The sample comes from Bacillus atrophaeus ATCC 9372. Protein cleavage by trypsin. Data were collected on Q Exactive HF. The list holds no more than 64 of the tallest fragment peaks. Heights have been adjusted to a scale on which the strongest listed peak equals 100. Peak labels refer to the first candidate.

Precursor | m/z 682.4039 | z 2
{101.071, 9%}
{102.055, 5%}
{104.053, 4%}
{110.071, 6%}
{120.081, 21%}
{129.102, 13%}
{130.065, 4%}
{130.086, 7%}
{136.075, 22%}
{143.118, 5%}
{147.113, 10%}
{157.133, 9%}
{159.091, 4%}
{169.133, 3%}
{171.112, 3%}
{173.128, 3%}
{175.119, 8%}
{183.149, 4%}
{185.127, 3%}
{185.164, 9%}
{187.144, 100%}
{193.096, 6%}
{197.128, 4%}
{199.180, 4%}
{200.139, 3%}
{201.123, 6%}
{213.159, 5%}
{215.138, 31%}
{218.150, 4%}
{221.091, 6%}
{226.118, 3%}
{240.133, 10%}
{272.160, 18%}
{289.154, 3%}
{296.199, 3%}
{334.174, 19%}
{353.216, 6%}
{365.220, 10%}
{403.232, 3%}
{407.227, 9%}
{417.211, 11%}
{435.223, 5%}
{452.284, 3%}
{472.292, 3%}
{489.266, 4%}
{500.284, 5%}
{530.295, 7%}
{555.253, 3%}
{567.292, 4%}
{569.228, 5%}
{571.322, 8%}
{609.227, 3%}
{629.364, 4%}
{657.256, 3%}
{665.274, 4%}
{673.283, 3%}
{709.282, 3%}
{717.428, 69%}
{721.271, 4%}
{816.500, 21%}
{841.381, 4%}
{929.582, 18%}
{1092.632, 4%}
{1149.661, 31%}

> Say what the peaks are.
120.081: F immonium
129.102: y1-18
130.086: y1-17
136.075: Y immonium
143.118: int IG-28
147.113: y1
157.133: int AL-28
171.112: int IG
185.127: int AL
185.164: int LV-28
187.144: a2
193.096: int GY-28
197.128: b2-18
200.139: y2-18
201.123: y2-17
213.159: int LV
215.138: b2
218.150: y2
221.091: int GY
240.133: int PAA
272.160: b3
334.174: int IGY
353.216: int PAAL
365.220: y3
403.232: int AALF
407.227: a4
417.211: b4-18
435.223: b4
500.284: int PAALF
530.295: b5-18
571.322: int PAALFA
629.364: b6-18
717.428: y7
816.500: y8
929.582: y9
1092.632: y10
1149.661: y11

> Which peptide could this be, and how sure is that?
  TIGYLVPAALFAK - 99%

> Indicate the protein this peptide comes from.
3'-5' exonuclease DinG (dinG, A0ABN3ZB45), residues 290 to 302.